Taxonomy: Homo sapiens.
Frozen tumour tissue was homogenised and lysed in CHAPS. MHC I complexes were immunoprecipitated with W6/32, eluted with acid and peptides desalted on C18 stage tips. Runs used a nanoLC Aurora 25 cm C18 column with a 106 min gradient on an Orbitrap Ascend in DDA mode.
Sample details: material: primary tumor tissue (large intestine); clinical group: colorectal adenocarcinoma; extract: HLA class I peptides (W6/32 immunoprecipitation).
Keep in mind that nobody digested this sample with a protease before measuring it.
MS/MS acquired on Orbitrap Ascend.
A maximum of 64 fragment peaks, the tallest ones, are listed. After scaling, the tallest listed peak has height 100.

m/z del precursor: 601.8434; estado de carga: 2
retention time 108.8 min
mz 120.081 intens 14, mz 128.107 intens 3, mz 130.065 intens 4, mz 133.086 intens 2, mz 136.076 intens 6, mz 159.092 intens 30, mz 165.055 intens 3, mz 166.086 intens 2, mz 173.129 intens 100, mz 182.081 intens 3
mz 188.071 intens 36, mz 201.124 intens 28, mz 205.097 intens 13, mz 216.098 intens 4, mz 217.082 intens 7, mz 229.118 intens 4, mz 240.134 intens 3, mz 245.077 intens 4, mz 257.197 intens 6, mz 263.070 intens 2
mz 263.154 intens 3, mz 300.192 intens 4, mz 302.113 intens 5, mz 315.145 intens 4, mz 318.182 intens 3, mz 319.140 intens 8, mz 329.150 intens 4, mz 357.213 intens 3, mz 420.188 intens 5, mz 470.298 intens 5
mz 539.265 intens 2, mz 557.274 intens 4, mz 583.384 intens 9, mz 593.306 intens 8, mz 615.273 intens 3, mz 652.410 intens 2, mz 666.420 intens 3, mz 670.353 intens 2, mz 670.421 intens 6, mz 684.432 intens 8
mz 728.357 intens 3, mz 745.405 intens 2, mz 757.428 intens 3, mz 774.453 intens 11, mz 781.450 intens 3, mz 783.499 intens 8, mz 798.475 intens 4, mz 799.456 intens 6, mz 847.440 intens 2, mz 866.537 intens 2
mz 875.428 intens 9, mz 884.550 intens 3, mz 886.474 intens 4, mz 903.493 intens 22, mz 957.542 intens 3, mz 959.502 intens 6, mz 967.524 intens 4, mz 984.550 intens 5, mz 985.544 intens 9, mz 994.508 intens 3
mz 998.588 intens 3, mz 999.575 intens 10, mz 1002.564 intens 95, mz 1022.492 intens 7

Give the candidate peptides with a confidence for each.
TVVEKLLTNW
P(correct): 0.99

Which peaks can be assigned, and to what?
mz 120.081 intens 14 unassigned, mz 128.107 intens 3 unassigned, mz 130.065 intens 4 unassigned, mz 133.086 intens 2 unassigned, mz 136.076 intens 6 unassigned, mz 159.092 intens 30 imm(W), mz 165.055 intens 3 unassigned, mz 166.086 intens 2 unassigned, mz 173.129 intens 100 a2, mz 182.081 intens 3 unassigned
mz 188.071 intens 36 unassigned, mz 201.124 intens 28 b2, mz 205.097 intens 13 y1, mz 216.098 intens 4 TN internal, mz 217.082 intens 7 unassigned, mz 229.118 intens 4 VE internal, mz 240.134 intens 3 unassigned, mz 245.077 intens 4 unassigned, mz 257.197 intens 6 unassigned, mz 263.070 intens 2 unassigned
mz 263.154 intens 3 unassigned, mz 300.192 intens 4 b3, mz 302.113 intens 5 y2-NH3, mz 315.145 intens 4 unassigned, mz 318.182 intens 3 unassigned, mz 319.140 intens 8 y2, mz 329.150 intens 4 unassigned, mz 357.213 intens 3 VEK internal, mz 420.188 intens 5 y3, mz 470.298 intens 5 VEKL internal
mz 539.265 intens 2 unassigned, mz 557.274 intens 4 unassigned, mz 583.384 intens 9 unassigned, mz 593.306 intens 8 unassigned, mz 615.273 intens 3 unassigned, mz 652.410 intens 2 b6-H2O, mz 666.420 intens 3 unassigned, mz 670.353 intens 2 unassigned, mz 670.421 intens 6 unassigned, mz 684.432 intens 8 unassigned
mz 728.357 intens 3 unassigned, mz 745.405 intens 2 unassigned, mz 757.428 intens 3 y6-NH3, mz 774.453 intens 11 y6, mz 781.450 intens 3 unassigned, mz 783.499 intens 8 b7, mz 798.475 intens 4 unassigned, mz 799.456 intens 6 unassigned, mz 847.440 intens 2 unassigned, mz 866.537 intens 2 b8-H2O
mz 875.428 intens 9 unassigned, mz 884.550 intens 3 b8, mz 886.474 intens 4 y7-NH3, mz 903.493 intens 22 y7, mz 957.542 intens 3 unassigned, mz 959.502 intens 6 unassigned, mz 967.524 intens 4 unassigned, mz 984.550 intens 5 y8-H2O, mz 985.544 intens 9 y8-NH3, mz 994.508 intens 3 unassigned
mz 998.588 intens 3 b9, mz 999.575 intens 10 unassigned, mz 1002.564 intens 95 y8, mz 1022.492 intens 7 unassigned
Further peaks fit a co-eluting peptide: DEDVRIFFY [z=2] - 182.08 = y1; 245.08 = b2; 329.15 = y2; 615.27 = b5; 728.36 = b6; 745.41 = y5; 875.43 = b7; 959.50 = y7; 1022.49 = b8